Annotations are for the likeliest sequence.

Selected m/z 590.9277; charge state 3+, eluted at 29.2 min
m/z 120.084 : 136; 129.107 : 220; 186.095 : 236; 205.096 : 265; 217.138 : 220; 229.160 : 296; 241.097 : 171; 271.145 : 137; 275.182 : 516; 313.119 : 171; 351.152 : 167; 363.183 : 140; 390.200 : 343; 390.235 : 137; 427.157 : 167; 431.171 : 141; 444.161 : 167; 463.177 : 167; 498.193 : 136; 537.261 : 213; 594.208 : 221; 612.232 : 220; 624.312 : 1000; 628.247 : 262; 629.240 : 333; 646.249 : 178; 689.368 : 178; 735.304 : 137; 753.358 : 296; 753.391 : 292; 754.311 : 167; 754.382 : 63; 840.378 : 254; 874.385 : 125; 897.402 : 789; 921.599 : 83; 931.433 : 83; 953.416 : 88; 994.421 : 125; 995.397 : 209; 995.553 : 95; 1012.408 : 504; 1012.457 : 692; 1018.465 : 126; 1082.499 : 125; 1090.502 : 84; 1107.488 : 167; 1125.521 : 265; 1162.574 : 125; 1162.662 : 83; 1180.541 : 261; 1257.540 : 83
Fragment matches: 120.08 [imm. F], 129.11 [y1-H2O], 186.10 [b2], 275.18 [y3], 390.20 [y4], 427.16 [b5-NH3], 498.19 [b6-NH3], 537.26 [y5], 624.31 [y6], 628.25 [b7-H2O], 629.24 [b7-NH3], 646.25 [b7], 735.30 [y7-H2O], 753.36 [y7], 840.38 [y8], 874.39 [b9], 897.40 [y9], 931.43 [b10], 994.42 [y10-H2O], 995.40 [y10-NH3], 1012.41 [y10], 1018.47 [b11], 1107.49 [y11-H2O], 1125.52 [y11]
Match: GQNGSAMIDGSESFDGAK (prob. 0.99)
Modified residues: none | Formula: C71H111N21O30S | Theoretical neutral mass: 1769.7526 Da | Precursor error: +4.9 ppm | Bond coverage: 10 of 17 | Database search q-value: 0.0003

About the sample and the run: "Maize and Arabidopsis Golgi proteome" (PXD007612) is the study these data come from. Organisms in this study: Arabidopsis thaliana and Zea mays. Protein cleavage by trypsin. Instrument of acquisition: TripleTOF 5600.